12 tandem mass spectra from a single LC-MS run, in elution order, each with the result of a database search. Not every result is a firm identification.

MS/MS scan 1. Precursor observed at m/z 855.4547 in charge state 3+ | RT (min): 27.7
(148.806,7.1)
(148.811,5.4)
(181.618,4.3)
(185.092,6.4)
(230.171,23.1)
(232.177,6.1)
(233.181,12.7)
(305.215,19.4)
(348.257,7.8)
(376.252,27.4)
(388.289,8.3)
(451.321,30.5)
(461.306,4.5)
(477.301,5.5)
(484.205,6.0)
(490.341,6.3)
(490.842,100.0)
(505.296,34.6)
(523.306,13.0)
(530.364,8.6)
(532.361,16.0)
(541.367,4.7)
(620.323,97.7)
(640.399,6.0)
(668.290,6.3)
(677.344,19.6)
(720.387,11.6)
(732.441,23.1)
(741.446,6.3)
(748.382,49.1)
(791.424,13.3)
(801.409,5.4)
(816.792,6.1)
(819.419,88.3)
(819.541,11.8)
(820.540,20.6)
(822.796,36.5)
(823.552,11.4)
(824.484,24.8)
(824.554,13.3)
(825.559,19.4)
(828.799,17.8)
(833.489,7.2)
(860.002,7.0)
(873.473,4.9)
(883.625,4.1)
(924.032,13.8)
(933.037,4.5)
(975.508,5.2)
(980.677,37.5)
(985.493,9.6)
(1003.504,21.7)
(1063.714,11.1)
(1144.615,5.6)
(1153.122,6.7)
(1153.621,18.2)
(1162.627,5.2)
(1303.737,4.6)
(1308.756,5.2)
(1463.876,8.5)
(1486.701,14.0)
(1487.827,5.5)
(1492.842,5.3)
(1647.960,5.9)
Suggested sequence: [TMTpro]-AEDGAAPSPSSET[Phospho]PK[TMTpro]K[TMTpro] - high, 95%
Protein: Myristoylated alanine-rich C-kinase substrate (Marcks, P26645); Taxon: Mus musculus; Observed mass: 2563.342 Da
Matched peaks:
185.092 internal PS
305.215 tag ion
348.257 a1
376.252 b1
451.321 y1
477.301 a2
490.842 y3 2+
505.296 b2
530.364 internal PK[TMTpro]
532.361 y4-H3PO4 2+
620.323 b3
640.399 y6-H3PO4 2+
677.344 b4
720.387 a5
732.441 y8-H3PO4 2+
748.382 b5
791.424 a6
801.409 b6-H2O
819.419 b6
822.796 precursor-H3PO4 3+
824.484 y10-H3PO4 2+
860.002 y11-H3PO4 2+
873.473 y10 2+
883.625 y2
924.032 y13-H3PO4 2+
975.508 a8
980.677 y3
985.493 b8-H2O
1003.504 b8
1063.714 y4-H3PO4
1463.876 y8-H3PO4
1486.701 b13-H3PO4
1647.960 y10-H3PO4

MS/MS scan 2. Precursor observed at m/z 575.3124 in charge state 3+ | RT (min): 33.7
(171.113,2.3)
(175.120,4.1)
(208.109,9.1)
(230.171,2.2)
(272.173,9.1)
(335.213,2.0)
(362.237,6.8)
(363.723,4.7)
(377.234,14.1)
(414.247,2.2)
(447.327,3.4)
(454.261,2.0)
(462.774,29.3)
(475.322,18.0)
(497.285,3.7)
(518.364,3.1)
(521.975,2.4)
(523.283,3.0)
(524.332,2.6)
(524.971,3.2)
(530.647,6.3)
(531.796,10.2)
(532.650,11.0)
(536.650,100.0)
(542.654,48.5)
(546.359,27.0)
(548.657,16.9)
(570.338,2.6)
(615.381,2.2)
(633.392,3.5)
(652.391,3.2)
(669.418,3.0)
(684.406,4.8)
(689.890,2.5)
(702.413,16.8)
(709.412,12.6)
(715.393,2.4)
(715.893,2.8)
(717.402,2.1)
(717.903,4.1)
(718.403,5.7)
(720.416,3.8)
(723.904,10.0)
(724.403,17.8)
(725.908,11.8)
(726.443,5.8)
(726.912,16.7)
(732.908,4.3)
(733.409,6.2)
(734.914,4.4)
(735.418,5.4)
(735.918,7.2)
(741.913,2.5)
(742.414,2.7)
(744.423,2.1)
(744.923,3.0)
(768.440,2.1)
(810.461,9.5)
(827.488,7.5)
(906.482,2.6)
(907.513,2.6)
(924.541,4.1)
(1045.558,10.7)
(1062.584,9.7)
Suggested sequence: [TMTpro]-GLASS[Phospho]PTGGALRPR - very high, 99%
Protein: Proline-rich transmembrane protein 3 (Prrt3, Q6PE13); Taxon: Mus musculus; Observed mass: 1722.915 Da
Matched peaks:
175.120 y1
272.173 y2
335.213 y6 2+
362.237 b1
363.723 y7 2+
414.247 y8 2+
447.327 a2
454.261 y9-NH3 2+
462.774 y9 2+
475.322 b2
497.285 y10-H3PO4 2+
518.364 a3
524.332 y4-NH3
542.654 precursor-H3PO4 3+
546.359 b3
615.381 b4-H2O
633.392 b4
652.391 y6-NH3
669.418 y6
702.413 b5-H3PO4
709.412 y7-NH3
726.443 y7
810.461 y8-NH3
827.488 y8
907.513 y9-NH3
924.541 y9

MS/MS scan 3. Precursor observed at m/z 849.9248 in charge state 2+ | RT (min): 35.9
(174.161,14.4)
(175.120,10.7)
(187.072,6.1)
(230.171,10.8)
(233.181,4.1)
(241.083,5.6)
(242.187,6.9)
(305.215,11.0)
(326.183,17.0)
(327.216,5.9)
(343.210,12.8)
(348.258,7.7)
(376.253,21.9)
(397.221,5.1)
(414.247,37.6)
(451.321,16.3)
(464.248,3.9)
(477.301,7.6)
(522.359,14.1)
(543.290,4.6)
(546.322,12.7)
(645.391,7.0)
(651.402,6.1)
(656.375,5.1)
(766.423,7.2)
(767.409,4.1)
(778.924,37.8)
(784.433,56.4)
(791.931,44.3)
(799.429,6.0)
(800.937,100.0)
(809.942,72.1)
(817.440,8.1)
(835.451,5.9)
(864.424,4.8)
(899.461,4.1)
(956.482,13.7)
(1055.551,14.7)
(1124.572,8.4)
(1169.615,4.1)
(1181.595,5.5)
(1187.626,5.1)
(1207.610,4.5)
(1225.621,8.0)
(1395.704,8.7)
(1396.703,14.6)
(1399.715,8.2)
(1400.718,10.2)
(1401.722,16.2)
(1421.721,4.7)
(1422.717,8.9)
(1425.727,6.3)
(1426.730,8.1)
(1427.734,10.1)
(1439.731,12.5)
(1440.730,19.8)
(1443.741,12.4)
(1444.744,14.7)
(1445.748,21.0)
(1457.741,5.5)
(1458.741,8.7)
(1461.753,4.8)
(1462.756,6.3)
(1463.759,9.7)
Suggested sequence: [TMTpro]-ATS[Phospho]VGDQLEAPAR - very high, 99%
Observed mass: 1697.835 Da
Matched peaks:
175.120 y1
305.215 tag ion
326.183 y3-NH3
343.210 y3
348.258 a1
376.253 b1
397.221 y4-NH3
414.247 y4
477.301 b2
543.290 y5
546.322 b3-H3PO4
645.391 b4-H3PO4
656.375 y6
766.423 y7-H2O
767.409 y7-NH3
784.433 y7
800.937 precursor-H3PO4 2+
817.440 b6-H3PO4
899.461 y8
956.482 y9
1055.551 y10
1124.572 y11-H3PO4
1187.626 b9-H3PO4
1225.621 y12-H3PO4

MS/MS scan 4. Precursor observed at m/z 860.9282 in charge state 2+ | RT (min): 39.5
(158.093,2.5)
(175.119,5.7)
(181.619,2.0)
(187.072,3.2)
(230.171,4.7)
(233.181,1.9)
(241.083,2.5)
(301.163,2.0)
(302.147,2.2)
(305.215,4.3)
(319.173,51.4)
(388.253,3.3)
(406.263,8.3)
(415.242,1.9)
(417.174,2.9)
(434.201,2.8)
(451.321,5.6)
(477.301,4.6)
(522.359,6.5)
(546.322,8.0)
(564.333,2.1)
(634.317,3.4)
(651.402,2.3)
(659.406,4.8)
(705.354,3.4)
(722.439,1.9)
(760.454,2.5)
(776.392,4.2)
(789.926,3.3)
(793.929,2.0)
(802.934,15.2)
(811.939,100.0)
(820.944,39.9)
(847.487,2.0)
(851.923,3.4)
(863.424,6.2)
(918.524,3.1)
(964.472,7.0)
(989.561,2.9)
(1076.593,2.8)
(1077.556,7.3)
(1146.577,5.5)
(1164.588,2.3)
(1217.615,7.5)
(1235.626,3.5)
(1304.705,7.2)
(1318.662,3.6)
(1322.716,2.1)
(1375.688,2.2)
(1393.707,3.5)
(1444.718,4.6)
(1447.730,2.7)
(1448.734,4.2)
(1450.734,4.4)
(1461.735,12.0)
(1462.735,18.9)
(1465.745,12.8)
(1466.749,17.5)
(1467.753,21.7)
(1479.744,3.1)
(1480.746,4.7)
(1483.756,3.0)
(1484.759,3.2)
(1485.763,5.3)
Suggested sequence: [TMTpro]-TAS[Phospho]LTSAASIDGSR - very high, 98%
Protein: Protein NDRG2 (Ndrg2, Q9QYG0); Taxon: Mus musculus; Observed mass: 1719.842 Da
Matched peaks:
158.093 y1-NH3
175.119 y1
301.163 y3-H2O
302.147 y3-NH3
305.215 tag ion
319.173 y3
406.263 b1
417.174 y4-NH3
434.201 y4
477.301 b2
546.322 b3-H3PO4
634.317 y6
659.406 b4-H3PO4
705.354 y7
760.454 b5-H3PO4
776.392 y8
811.939 precursor-H3PO4 2+
847.487 b6-H3PO4
851.923 precursor-H2O 2+
863.424 y9
918.524 b7-H3PO4
964.472 y10
989.561 b8-H3PO4
1076.593 b9-H3PO4
1077.556 y11
1146.577 y12-H3PO4
1217.615 y13-H3PO4
1304.705 b11-H3PO4

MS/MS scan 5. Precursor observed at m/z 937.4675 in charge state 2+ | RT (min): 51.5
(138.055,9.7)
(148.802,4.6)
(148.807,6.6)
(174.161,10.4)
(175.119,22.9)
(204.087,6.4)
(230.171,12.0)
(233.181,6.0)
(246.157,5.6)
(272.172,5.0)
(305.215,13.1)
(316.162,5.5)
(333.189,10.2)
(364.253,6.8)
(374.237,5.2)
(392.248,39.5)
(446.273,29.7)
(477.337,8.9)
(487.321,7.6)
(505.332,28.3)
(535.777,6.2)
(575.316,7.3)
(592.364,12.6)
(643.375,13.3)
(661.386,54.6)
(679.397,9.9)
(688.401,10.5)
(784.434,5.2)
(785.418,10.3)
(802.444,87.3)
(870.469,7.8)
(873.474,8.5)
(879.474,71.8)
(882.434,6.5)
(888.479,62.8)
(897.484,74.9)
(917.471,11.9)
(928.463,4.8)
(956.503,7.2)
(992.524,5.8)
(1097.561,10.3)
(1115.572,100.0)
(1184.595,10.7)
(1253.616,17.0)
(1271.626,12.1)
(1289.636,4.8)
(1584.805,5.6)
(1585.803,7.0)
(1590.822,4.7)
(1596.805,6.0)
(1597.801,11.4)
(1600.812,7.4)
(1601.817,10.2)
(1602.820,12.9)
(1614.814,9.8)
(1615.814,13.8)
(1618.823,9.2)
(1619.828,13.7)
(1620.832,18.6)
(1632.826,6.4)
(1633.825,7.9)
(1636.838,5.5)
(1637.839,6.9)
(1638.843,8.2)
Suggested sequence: [TMTpro]-SLSS[Phospho]PTDNLELSAR - very high, 98%
Protein: ARF GTPase-activating protein GIT1 (Git1, Q68FF6); Taxon: Mus musculus; Observed mass: 1872.920 Da
Matched peaks:
175.119 y1
246.157 y2
305.215 tag ion
316.162 y3-NH3
333.189 y3
364.253 a1
392.248 b1
446.273 y4
477.337 a2
487.321 b2-H2O
505.332 b2
575.316 y5
592.364 b3
661.386 b4-H3PO4
688.401 y6
784.434 y7-H2O
785.418 y7-NH3
802.444 y7
888.479 precursor-H3PO4 2+
917.471 y8
928.463 precursor-H2O 2+
1097.561 y10-H2O
1115.572 y10
1184.595 y11-H3PO4
1271.626 y12-H3PO4

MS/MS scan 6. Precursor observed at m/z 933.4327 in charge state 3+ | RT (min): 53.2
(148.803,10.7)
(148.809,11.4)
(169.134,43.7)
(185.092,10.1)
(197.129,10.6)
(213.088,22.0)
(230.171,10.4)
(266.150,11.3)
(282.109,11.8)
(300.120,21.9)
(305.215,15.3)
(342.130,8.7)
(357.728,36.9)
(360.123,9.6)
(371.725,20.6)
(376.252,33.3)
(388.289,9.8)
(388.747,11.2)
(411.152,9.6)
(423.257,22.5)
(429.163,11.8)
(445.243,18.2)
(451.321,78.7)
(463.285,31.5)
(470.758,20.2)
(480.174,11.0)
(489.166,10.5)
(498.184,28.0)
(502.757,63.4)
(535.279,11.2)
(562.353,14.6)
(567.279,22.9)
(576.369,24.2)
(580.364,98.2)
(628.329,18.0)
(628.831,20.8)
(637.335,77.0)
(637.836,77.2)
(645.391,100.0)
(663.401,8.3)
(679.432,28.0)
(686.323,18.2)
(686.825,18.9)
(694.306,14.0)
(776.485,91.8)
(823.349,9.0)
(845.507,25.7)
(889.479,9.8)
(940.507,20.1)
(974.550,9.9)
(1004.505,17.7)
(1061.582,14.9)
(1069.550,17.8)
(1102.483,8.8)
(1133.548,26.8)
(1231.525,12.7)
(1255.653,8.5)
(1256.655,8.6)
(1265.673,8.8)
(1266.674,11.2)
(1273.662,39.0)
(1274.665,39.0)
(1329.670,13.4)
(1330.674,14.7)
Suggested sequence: [TMTpro]-ASLS[Phospho]PM[Oxidation]DEPVPDSES[Phospho]PVEK[TMTpro] - very high, 99%
Protein: Microtubule-associated protein 1B (Map1b, P14873); Taxon: Mus musculus; Observed mass: 2797.276 Da
Matched peaks:
169.134 internal PV-CO
185.092 internal PD-CO
197.129 internal PV
213.088 internal PD
282.109 internal PDS-H2O
300.120 internal PDS
305.215 tag ion
342.130 internal DEP
360.123 internal PM[Oxidation]D
376.252 b1
388.747 y4 2+
423.257 y5-H3PO4 2+
429.163 internal PDSE
451.321 y1
463.285 b2
489.166 internal PM[Oxidation]DE
562.353 y2-H2O
576.369 b3
580.364 y2
637.335 y9-H3PO4 2+
637.836 y9-H3PO4 2+ 13C
645.391 b4-H3PO4
679.432 y3
686.323 y9 2+
686.825 y9 2+ 13C
776.485 y4
845.507 y5-H3PO4
889.479 b6-H3PO4
974.550 y6-H3PO4
1004.505 b7-H3PO4
1061.582 y7-H3PO4
1102.483 b7
1133.548 b8-H3PO4
1231.525 b8
1273.662 y9-H3PO4
1274.665 y9-H3PO4 13C
1329.670 b10-H3PO4
1330.674 b10-H3PO4 13C

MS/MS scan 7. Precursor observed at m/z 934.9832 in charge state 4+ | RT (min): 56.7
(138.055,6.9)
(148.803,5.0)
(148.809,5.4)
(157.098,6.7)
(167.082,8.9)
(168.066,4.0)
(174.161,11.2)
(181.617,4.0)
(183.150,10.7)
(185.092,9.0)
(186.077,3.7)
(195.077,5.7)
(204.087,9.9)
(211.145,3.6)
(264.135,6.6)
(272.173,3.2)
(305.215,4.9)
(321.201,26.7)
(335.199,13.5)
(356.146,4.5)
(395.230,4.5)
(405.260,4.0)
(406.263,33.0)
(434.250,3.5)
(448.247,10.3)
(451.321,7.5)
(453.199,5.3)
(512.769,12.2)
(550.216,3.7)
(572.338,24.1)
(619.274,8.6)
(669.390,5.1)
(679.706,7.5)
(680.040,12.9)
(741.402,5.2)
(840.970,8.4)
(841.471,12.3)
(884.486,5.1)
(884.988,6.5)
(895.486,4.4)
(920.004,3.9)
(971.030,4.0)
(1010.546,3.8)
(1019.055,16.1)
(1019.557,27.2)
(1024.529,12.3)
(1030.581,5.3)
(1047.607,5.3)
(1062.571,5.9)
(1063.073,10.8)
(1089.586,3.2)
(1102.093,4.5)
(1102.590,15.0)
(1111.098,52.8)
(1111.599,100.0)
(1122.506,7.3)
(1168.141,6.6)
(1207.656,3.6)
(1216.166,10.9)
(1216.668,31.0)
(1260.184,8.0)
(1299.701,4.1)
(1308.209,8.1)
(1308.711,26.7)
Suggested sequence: [TMTpro]-TPS[Phospho]PPEEPSPLPSPTASPNHTLAPASPAPVRPR - high, 90%
Observed mass: 3735.904 Da
Matched peaks:
272.173 y2
305.215 tag ion
356.146 internal PEE
395.230 internal PSPL
406.263 b1
453.199 internal PPEE
572.338 b3-H3PO4
669.390 b4-H3PO4
679.706 y20 3+
680.040 y20 3+ 13C
840.970 y16 2+
841.471 y16 2+ 13C
884.486 y17 2+
884.988 y17 2+ 13C
895.486 b6-H3PO4
920.004 y18 2+
1010.546 y20-NH3 2+
1019.055 y20 2+
1019.557 y20 2+ 13C
1024.529 b7-H3PO4
1030.581 y10-NH3
1047.607 y10
1062.571 y21 2+
1063.073 y21 2+ 13C
1102.093 y22-H2O 2+
1102.590 y22-NH3 2+
1111.098 y22 2+
1111.599 y22 2+ 13C
1122.506 b7
1207.656 y24-NH3 2+
1216.166 y24 2+
1216.668 y24 2+ 13C
1299.701 y26-NH3 2+
1308.209 y26 2+

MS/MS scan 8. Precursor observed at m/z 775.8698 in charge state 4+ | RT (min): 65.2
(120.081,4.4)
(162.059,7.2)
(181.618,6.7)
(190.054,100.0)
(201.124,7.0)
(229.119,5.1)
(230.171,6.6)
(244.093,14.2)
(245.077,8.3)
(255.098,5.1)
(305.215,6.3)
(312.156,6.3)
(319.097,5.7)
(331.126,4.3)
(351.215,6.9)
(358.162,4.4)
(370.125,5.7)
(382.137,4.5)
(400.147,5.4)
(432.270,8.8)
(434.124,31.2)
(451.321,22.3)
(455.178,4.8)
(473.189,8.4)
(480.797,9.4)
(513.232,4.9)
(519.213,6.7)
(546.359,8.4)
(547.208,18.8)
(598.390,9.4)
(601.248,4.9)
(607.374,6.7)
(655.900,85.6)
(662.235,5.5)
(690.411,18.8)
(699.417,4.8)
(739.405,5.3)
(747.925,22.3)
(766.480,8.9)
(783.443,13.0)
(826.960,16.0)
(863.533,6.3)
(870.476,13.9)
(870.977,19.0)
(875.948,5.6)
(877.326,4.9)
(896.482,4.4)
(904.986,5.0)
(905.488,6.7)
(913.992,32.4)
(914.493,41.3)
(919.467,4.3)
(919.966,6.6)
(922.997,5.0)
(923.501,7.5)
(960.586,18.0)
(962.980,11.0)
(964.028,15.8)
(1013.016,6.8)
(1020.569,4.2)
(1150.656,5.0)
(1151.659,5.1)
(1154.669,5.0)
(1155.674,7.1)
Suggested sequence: [Acetyl]-M[Oxidation]EDIDQSSLVSSSADS[Phospho]PPRPPPAFK[TMTpro] - very high, 99%
Protein: Reticulon-4 (Rtn4, Q99P72); Taxon: Mus musculus; Observed mass: 3099.450 Da
Matched peaks:
120.081 imm(F)
162.059 a1
190.054 b1
201.124 internal SL
229.119 internal DI
244.093 internal DQ
245.077 internal ED
255.098 b2-CH4SO
305.215 tag ion
319.097 b2
331.126 internal DQS
351.215 internal PPR
358.162 internal EDI
370.125 b3-CH4SO
432.270 y5 2+
434.124 b3
451.321 y1
473.189 internal EDID
480.797 y6 2+
519.213 a4
547.208 b4
598.390 y2
607.374 y8 2+
655.900 y9 2+
662.235 b5
690.411 y10-H3PO4 2+
739.405 y10 2+
747.925 y11-H3PO4 2+
766.480 y4
783.443 y12-H3PO4 2+
826.960 y13-H3PO4 2+
863.533 y5
870.476 y14-H3PO4 2+
870.977 y14-H3PO4 2+ 13C
875.948 y13 2+
877.326 b7
913.992 y15-H3PO4 2+
914.493 y15-H3PO4 2+ 13C
919.467 y14 2+
919.966 y14 2+ 13C
960.586 y6
962.980 y15 2+

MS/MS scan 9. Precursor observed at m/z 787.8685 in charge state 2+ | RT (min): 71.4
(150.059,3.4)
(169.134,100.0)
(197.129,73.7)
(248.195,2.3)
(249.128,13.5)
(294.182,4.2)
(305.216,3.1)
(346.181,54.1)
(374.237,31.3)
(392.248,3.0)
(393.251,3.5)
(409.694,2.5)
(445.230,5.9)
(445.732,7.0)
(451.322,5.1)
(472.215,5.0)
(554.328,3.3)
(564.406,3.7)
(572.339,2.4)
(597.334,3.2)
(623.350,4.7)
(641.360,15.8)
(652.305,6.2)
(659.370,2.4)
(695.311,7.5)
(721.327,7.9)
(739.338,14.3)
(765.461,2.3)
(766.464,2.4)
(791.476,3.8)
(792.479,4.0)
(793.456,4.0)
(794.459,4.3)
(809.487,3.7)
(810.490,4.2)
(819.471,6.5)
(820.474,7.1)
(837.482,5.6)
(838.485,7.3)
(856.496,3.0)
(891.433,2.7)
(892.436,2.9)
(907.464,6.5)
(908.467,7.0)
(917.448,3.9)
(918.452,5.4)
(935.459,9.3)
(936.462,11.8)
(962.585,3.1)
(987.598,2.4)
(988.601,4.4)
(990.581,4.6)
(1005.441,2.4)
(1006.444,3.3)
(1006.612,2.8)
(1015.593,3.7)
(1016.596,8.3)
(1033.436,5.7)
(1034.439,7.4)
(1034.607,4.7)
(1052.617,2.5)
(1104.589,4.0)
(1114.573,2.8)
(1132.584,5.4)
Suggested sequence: [TMTpro]-S[Phospho]PTS[Phospho]PVPVPVM - high, 95%
Protein: Protein kinase C gamma type (Prkcg, P63318); Taxon: Mus musculus; Observed mass: 1573.722 Da
Matched peaks:
150.059 y1
249.128 y2
294.182 internal PVP
305.216 tag ion
346.181 y3
393.251 internal PVPV
472.215 b1
572.339 b3-H3PO4
652.305 b3-H2O
739.338 b4-H3PO4
935.459 b6-H3PO4
1005.441 a6
1033.436 b6

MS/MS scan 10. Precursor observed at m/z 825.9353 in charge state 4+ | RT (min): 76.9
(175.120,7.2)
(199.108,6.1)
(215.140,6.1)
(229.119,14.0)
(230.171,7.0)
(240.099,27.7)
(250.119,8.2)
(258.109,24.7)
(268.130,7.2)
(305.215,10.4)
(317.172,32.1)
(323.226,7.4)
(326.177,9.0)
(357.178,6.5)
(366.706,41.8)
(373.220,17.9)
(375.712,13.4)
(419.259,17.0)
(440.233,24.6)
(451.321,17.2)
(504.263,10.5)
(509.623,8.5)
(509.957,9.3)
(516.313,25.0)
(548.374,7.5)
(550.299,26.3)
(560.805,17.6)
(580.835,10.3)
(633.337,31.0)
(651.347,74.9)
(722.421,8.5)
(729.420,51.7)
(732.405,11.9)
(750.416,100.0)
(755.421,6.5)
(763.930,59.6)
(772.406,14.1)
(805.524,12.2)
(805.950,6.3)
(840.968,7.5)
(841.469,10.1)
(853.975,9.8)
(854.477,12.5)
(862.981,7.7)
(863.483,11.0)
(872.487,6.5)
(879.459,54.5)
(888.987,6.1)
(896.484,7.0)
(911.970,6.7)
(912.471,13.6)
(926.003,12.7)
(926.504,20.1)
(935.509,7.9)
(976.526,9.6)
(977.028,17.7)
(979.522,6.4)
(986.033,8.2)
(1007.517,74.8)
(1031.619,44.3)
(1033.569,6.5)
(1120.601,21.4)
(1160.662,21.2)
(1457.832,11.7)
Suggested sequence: [TMTpro]-NMTVEQLLTGSPTS[Phospho]PTVEPEK[TMTpro]PTR - very high, 98%
Protein: (E3-independent) E2 ubiquitin-conjugating enzyme UBE2O (Ube2o, Q6ZPJ3); Taxon: Mus musculus; Observed mass: 3299.712 Da
Matched peaks:
175.120 y1
199.108 internal PT
215.140 internal LT
229.119 internal VE
240.099 internal EQ-H2O
258.109 internal EQ
305.215 tag ion
357.178 internal VEQ
373.220 y3
419.259 b1
516.313 y6 2+
550.299 b2
580.835 y7 2+
633.337 b3-H2O
651.347 b3
722.421 a4
729.420 y10 2+
732.405 b4-H2O
750.416 b4
763.930 y11-H3PO4 2+
805.524 y4
862.981 y13-H3PO4 2+
863.483 y13-H3PO4 2+ 13C
879.459 b5
911.970 y13 2+
912.471 y13 2+ 13C
979.522 a6
1007.517 b6
1031.619 y6
1120.601 b7
1160.662 y7
1457.832 y10

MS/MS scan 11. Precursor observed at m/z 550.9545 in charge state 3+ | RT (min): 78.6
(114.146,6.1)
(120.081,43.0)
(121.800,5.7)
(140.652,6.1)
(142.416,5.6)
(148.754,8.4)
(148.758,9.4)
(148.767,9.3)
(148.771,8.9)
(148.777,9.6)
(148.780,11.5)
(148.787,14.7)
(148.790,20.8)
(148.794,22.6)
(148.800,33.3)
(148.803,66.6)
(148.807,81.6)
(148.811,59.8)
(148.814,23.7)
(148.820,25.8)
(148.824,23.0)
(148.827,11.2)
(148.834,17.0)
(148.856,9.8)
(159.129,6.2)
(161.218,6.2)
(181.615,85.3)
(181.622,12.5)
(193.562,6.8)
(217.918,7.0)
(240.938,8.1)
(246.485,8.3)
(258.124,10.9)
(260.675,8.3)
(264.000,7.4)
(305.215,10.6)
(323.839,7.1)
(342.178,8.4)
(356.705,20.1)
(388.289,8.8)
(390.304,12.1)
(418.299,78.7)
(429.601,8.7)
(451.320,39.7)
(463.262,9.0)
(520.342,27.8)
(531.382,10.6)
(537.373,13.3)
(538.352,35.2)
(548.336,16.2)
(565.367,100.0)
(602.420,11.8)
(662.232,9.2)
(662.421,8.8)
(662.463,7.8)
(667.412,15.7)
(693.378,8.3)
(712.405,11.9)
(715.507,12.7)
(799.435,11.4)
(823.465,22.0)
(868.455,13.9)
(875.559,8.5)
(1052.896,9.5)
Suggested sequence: [TMTpro]-LFM[Oxidation]SS[Phospho]FSK[TMTpro] - moderate, 70%; else [TMTpro]-LFM[Oxidation]SSFS[Phospho]K[TMTpro] - very low, 20%; else [TMTpro]-LFM[Oxidation]S[Phospho]SFSK[TMTpro] - very low, 10%
Positional isomers that this scan does not fully resolve.
Protein: 1-phosphatidylinositol 4,5-bisphosphate phosphodiesterase eta-2 (Plch2, A2AP18); Taxon: Mus musculus; Observed mass: 1649.842 Da
Matched peaks for the first candidate:
120.081 imm(F)
260.675 y2-H2O 2+
305.215 tag ion
390.304 a1
418.299 b1
451.320 y1
520.342 y2-H2O
537.373 a2
538.352 y2
565.367 b2
667.412 y3-H2O
712.405 b3
799.435 b4
868.455 b5-H3PO4

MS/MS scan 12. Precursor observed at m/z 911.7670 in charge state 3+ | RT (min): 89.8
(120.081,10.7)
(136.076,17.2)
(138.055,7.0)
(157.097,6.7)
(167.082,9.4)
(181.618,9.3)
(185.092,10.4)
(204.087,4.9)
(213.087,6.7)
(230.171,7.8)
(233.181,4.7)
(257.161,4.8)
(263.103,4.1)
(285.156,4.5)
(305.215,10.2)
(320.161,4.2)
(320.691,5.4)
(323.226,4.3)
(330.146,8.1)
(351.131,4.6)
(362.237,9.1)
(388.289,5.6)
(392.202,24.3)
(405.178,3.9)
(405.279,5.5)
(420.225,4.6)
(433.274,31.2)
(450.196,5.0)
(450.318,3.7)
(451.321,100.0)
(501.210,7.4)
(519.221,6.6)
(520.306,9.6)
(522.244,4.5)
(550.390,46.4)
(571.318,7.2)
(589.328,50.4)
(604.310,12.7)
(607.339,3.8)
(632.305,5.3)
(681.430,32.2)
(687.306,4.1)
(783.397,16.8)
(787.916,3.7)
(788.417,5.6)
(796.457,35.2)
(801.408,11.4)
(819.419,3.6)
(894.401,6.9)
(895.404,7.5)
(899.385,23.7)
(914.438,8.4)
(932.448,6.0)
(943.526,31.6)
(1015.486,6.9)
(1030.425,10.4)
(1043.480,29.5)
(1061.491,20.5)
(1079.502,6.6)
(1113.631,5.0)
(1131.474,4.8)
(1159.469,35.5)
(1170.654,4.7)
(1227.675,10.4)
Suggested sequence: [TMTpro]-GASS[Phospho]PDMEPSYGGGLFDMVK[TMTpro] - very high, 98%
Protein: Auxilin (Dnajc6, Q80TZ3); Taxon: Mus musculus; Observed mass: 2732.279 Da
Matched peaks:
120.081 imm(F)
136.076 imm(Y)
157.097 internal PS-CO
167.082 internal PS-H2O
185.092 internal PS
213.087 internal PD
263.103 internal FD
285.156 internal GGGL
305.215 tag ion
362.237 b1
405.178 internal PSYG
405.279 a2
433.274 b2
451.321 y1
519.221 internal PSYGGG
520.306 b3
550.390 y2
589.328 b4-H3PO4
681.430 y3
687.306 b4
787.916 y12 2+
788.417 y12 2+ 13C
796.457 y4
801.408 b6-H3PO4
899.385 b6
932.448 b7-H3PO4
943.526 y5
1015.486 y16-NH3 2+
1030.425 b7
1061.491 b8-H3PO4
1113.631 y7
1131.474 a8
1159.469 b8
1170.654 y8
1227.675 y9

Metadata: Organism of origin: Mus musculus. The study tests whether chronic continuous hypoxia (11% oxygen) prevents neurodegeneration in a mouse Parkinson's disease model made by intrastriatal injection of alpha-synuclein preformed fibrils, with alpha-synuclein monomer as the control. Substantia nigra proteomes and phosphoproteomes from four groups (monomer or fibril injection, each under normoxia or hypoxia) were quantified by TMTpro multiplexing. Substantia nigra lysed in urea/SDS EPPS buffer, reduced, alkylated, SP3 cleanup, Lys-C/trypsin digestion, TMTpro labelling and pooling; Fe-NTA phosphopeptide enrichment, flow-through for total proteome with basic reversed-phase fractionation; Orbitrap Fusion Lumos/Eclipse LC-MS/MS. Sample conditions: strain: C57BL/6J; material: substantia nigra; extract: phosphopeptide enrichment (Fe-NTA); method: TMTpro multiplex, Orbitrap LC-MS/MS; mixed conditions: alpha-synuclein monomer or preformed fibril injection, normoxia (21% oxygen) or hypoxia (11% oxygen). Digested with trypsin. Fragmentation type: HCD.